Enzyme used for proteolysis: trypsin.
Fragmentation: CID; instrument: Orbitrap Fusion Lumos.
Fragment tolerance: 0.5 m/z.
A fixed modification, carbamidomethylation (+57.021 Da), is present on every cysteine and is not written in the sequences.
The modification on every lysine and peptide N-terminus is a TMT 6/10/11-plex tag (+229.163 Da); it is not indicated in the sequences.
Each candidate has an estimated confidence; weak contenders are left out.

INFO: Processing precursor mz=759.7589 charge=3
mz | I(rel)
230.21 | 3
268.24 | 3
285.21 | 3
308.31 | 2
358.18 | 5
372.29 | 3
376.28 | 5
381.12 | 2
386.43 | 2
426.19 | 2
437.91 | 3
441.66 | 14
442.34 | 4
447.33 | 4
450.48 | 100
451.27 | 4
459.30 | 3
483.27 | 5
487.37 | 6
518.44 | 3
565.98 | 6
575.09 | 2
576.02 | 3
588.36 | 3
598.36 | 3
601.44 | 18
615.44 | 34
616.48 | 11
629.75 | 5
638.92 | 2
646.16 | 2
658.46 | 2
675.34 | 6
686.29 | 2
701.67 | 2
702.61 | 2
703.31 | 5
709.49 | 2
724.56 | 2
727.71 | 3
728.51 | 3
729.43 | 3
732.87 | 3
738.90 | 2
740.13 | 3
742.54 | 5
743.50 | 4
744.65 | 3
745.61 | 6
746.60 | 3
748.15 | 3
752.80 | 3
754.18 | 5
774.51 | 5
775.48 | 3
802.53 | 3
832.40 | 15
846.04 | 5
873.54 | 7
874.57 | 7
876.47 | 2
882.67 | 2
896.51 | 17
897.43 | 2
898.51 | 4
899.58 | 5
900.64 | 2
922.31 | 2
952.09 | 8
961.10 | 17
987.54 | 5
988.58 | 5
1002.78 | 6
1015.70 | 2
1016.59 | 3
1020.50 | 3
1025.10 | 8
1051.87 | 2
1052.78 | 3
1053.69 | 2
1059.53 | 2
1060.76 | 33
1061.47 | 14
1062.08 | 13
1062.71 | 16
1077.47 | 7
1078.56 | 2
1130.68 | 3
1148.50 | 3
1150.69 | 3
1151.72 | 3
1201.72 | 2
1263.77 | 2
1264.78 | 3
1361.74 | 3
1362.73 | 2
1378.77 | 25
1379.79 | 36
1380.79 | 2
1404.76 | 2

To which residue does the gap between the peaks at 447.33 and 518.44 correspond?
Peak-to-peak difference 71.11; matches alanine (A), residue mass 71.04.

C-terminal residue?
K = lysine.

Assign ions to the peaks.
376.28: y1 +K, 447.33: y2 +A, 518.44: y3 +A, 615.44: y4 +P, 899.58: y6 +QR, 450.48: y6++, 1404.76: y10, 358.18: b1 +Q, 487.37: b2 +E, 588.36: b3 +T, 675.34: b4 +S, 774.51: b5 +V, 873.54: b6 +V, 987.54: b7 +N, 1150.69: b8 +Y, 1263.77: b9 +I, 1378.77: b10 +D, 832.40: b12++ +QR, 459.30: a2, 616.48: y4 isotope, 775.48: b5 isotope, 900.64: y6 isotope

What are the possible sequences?
  QETSVVNYIDQRPAAK	99%

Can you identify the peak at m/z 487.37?
The ion b2 accounts for m/z 487.37: the first 2 residues (QE), charge 1+.

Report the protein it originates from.
Proton-activated chloride channel (PACC1, Q9H813), residues 260 to 275.

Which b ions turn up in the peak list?
b1, b2, b3, b4, b5, b6, b7, b8, b9, b10 and b12.